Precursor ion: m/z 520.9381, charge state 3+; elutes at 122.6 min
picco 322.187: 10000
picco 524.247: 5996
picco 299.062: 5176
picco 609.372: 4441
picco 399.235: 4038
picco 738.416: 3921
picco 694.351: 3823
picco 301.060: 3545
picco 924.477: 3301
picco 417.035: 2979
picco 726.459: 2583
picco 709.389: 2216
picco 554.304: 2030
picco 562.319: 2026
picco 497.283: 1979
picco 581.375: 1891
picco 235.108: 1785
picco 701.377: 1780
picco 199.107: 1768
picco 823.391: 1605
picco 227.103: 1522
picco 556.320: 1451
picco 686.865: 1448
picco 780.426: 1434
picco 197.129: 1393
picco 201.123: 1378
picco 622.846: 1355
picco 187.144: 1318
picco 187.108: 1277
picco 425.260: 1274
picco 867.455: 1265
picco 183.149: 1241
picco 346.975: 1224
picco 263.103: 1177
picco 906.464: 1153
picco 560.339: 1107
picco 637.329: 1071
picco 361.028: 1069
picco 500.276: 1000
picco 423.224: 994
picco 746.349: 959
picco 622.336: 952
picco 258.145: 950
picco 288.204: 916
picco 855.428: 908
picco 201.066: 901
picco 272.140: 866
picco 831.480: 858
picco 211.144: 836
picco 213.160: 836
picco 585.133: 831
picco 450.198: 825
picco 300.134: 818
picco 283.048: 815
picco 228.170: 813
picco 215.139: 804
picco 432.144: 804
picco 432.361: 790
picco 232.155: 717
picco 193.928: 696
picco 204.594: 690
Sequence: ERLPLEEGISDFR, probability 99%
Monoisotopic mass: 1559.7944 Da
Precursor error: -1.2 ppm
Explained intensity: 40%
Bond coverage: 7 of 12
Protein: Glycosyl transferase (CT2210, Q8KAF2)
Measured neutral mass: 1559.792 Da
Annotation: 258.145 is internal GIS, 322.187 is y2, 399.235 is b3, 524.247 is y4, 581.375 is a5, 609.372 is b5, 637.329 is y5, 694.351 is y6, 738.416 is b6, 823.391 is y7, 867.455 is b7, 906.464 is b8-H2O, 924.477 is b8

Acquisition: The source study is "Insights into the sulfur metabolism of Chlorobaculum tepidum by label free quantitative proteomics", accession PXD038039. The origin of the sample is Chlorobaculum tepidum TLS. Sample conditions: material: whole cell lysate; time: 40 hours post incubation. Digestion enzyme: trypsin. Method used for fragmentation: HCD.